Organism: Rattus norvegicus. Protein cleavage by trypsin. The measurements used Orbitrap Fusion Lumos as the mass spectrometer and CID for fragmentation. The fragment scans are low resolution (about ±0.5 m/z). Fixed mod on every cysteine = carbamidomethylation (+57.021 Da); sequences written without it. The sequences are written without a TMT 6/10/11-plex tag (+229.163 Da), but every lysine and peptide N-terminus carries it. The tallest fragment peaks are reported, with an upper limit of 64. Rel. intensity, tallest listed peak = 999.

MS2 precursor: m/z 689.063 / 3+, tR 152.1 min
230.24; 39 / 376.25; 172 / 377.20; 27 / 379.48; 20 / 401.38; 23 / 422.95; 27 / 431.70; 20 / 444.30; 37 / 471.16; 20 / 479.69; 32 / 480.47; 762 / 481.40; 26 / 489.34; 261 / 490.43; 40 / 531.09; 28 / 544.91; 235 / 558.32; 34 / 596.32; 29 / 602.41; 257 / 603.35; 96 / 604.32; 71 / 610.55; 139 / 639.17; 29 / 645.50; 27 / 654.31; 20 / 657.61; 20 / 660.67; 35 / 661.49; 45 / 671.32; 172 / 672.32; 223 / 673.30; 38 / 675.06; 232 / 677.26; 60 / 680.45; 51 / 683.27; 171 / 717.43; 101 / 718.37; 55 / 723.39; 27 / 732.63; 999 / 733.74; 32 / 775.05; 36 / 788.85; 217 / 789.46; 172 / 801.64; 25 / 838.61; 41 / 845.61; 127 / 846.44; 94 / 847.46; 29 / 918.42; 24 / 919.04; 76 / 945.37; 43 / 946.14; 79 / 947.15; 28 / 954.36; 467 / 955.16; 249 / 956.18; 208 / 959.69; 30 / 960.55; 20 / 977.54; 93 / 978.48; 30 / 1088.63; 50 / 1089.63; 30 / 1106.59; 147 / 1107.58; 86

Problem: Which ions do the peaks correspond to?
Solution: [(376.25, "y1"), (377.20, "y1 13C"), (480.47, "b5^2"), (489.34, "y2"), (490.43, "y2 13C"), (544.91, "b6^2 or y7-H2O^2"), (602.41, "y3"), (603.35, "y3 13C"), (610.55, "b7^2"), (675.06, "b8^2"), (683.27, "precursor-H2O^3"), (717.43, "y4"), (718.37, "y4 13C"), (732.63, "b9^2"), (788.85, "b10^2"), (845.61, "b11^2"), (959.69, "b5"), (977.54, "y6"), (978.48, "y6 13C"), (1088.63, "b6"), (1089.63, "b6 13C"), (1106.59, "y7"), (1107.58, "y7 13C")]

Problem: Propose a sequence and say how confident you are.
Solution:
- GKISDEMEDIIK: very high, 99%